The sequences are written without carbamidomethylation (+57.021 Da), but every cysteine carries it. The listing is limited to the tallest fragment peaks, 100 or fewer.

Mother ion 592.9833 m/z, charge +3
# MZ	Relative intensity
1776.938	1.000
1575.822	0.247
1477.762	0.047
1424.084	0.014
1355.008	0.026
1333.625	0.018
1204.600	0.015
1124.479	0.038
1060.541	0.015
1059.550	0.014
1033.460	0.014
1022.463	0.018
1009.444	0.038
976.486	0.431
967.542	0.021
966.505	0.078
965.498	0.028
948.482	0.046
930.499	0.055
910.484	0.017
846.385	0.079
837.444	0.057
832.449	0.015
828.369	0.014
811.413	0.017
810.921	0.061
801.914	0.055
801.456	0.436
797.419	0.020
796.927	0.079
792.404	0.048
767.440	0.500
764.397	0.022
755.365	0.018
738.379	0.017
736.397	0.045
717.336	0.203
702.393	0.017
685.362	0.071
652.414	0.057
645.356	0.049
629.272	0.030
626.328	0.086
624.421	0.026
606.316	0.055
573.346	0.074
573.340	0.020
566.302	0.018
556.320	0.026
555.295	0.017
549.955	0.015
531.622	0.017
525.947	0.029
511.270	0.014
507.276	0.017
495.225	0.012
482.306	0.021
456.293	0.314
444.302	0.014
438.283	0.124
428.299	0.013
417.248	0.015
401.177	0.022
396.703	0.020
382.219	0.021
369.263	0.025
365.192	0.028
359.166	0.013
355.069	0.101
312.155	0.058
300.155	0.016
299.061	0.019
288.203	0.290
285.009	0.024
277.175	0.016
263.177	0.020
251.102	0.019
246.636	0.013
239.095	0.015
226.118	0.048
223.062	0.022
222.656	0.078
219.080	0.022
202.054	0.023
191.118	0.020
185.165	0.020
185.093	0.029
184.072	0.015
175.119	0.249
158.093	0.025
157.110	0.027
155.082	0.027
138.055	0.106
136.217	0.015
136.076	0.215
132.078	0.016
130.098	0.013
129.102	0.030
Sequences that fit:
  [Acetyl]-AAPQRPTPDVEELRR (99%)
Precursor error: +0.1 ppm
Explained intensity: 48%
Bond coverage: 9 of 14
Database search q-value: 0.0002
Precursor neutral mass: 1775.928 Da
What each peak is: y1 +R = 175.119 | y3 +LR = 444.302 | y3²⁺ = 222.656 | y4 +E = 573.346 | y5 +E = 702.393 | y6 +V = 801.456 | y8²⁺ +PD = 507.276 | y10²⁺ +PT = 606.316 | y13²⁺ +PQR = 796.927 | y13³⁺ = 531.622 | y14²⁺ +A = 832.449 | b2 +[Acetyl]-AA = 185.093 | b5 +PQR = 566.302 | b7 +PT = 764.397 | b9 +PD = 976.486 | b11 +VE = 1204.600 | b12 +E = 1333.625 | b14²⁺ +LR = 801.914 | y1-H2O = 157.110 | y1-NH3 = 158.093 | y4-NH3 = 556.320 | y5-NH3 = 685.362 | y12-H2O = 1477.762 | y13-NH3 = 1575.822 | b6-H2O = 645.356 | a9 = 948.482 | precursor = 1776.938 | internal PDV = 312.155 | internal PQR = 382.219

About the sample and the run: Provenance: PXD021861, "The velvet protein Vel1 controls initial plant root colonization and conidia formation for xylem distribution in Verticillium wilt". The material is from Verticillium dahliae JR2. Protein cleavage by trypsin. The spectra were recorded on Q Exactive HF. Fragment m/z values are singly charged equivalents where a charge could be assigned, and as recorded otherwise.